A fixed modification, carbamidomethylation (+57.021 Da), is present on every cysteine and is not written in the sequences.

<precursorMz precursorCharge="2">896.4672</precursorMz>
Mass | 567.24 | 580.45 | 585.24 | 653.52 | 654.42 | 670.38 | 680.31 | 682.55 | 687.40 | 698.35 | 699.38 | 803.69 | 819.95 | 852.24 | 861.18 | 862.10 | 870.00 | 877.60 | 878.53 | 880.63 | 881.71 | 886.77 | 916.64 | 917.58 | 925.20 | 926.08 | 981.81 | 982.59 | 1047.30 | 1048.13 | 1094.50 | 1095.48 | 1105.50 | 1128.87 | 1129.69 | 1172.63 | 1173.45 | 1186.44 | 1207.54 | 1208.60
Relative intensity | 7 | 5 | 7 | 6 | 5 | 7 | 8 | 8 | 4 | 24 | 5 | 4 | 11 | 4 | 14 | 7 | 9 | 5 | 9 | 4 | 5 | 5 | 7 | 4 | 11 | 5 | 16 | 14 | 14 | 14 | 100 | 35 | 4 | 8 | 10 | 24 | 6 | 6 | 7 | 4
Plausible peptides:
1) LGGEDLIPFYGLLDGGR (60%)
Observed mass: 1790.920 Da
Peaks accounted for: {"b6-H2O": 567.24, "b6": 585.24, "b7-H2O": 680.31, "y7": 687.40, "b7": 698.35, "b7 M+1": 699.38, "y10": 1094.50, "y10 M+1": 1095.48, "b10": 1105.50, "y11": 1207.54, "y11 M+1": 1208.60}

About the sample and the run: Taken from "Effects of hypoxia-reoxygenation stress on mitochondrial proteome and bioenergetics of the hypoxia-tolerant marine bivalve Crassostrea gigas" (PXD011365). Sample origin: Magallana gigas. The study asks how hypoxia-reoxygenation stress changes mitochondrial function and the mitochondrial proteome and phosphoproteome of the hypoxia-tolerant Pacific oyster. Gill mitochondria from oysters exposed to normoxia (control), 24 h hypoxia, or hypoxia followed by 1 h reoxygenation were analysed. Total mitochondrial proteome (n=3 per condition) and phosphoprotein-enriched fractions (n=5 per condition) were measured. Sample conditions: material: gill mitochondria; extract: phosphoprotein-enriched mitochondrial proteins. Digestion: trypsin. Low-resolution MS/MS; allow 0.5 m/z on fragment masses.